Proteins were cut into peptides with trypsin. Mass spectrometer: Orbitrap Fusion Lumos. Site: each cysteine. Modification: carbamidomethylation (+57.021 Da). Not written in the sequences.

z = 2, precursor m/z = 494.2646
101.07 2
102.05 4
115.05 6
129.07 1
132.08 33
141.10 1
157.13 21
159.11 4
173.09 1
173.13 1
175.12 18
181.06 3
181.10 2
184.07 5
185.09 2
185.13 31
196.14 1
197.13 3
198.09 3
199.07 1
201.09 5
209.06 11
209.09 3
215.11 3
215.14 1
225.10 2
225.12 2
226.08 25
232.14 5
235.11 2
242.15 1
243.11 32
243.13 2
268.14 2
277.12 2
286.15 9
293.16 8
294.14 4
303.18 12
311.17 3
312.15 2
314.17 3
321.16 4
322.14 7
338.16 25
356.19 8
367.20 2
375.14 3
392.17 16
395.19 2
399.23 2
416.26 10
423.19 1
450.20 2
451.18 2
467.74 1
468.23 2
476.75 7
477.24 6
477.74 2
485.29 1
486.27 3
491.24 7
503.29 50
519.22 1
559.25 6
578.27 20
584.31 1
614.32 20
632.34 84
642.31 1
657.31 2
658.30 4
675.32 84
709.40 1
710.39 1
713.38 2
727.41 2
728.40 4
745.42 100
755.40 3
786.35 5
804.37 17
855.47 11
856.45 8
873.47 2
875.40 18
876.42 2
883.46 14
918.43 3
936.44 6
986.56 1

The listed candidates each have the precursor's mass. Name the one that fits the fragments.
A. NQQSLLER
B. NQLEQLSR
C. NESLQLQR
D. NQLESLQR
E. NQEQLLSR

Candidate D: NQLESLQR.

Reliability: 99%
Peak assignments: 101.07: immonium Q; 102.05: immonium E; 175.12: y1; 215.11: a2; 215.14: int(LE-CO); 225.10: b2-H2O; 225.12: int(LE-H2O); 226.08: b2-NH3; 242.15: int(QL); 243.11: b2; 243.13: int(LE); 286.15: y2-NH3; 303.18: y2; 356.19: b3; 399.23: y3-NH3; 416.26: y3; 485.29: y4-H2O; 486.27: y4-NH3; 503.29: y4; 614.32: y5-H2O; 632.34: y5; 727.41: y6-H2O; 728.40: y6-NH3; 745.42: y6; 855.47: y7-H2O; 856.45: y7-NH3; 873.47: y7